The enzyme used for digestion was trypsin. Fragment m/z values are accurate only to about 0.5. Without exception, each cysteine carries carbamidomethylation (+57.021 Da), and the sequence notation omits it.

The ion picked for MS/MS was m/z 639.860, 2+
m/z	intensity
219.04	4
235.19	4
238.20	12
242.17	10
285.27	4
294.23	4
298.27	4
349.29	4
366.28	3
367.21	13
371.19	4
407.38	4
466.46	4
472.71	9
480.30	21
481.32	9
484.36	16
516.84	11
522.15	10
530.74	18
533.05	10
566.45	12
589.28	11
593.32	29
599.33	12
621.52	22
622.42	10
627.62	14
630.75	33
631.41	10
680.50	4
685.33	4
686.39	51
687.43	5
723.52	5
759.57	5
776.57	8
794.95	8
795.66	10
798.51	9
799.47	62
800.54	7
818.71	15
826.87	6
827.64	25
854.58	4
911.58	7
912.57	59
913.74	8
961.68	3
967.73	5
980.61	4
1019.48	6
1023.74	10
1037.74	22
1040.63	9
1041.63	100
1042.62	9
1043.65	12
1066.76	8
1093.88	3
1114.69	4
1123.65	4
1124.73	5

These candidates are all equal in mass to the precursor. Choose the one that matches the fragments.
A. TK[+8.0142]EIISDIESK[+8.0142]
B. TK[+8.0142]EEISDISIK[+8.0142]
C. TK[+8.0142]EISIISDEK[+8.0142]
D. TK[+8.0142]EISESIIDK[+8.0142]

The answer is A, TK[+8.0142]EIISDIESK[+8.0142]. Ion matches (b and y): 17 for A, 6 for B, 10 for C and 8 for D.

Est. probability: 99%
Fragment ions: b2 (238.20), y2 (242.17), b3-H2O (349.29), b3 (367.21), y3 (371.19), b4 (480.30), b4 isotope (481.32), y4 (484.36), y10^2 (589.28), b5 (593.32), y5 (599.33), precursor-H2O^2 (630.75), b6 (680.50), y6 (686.39), y6 isotope (687.43), y7 (799.47), y7 isotope (800.54), y8 (912.57), y8 isotope (913.74), b9 (1037.74), y9 (1041.63), y9 isotope (1042.62), b10 (1124.73)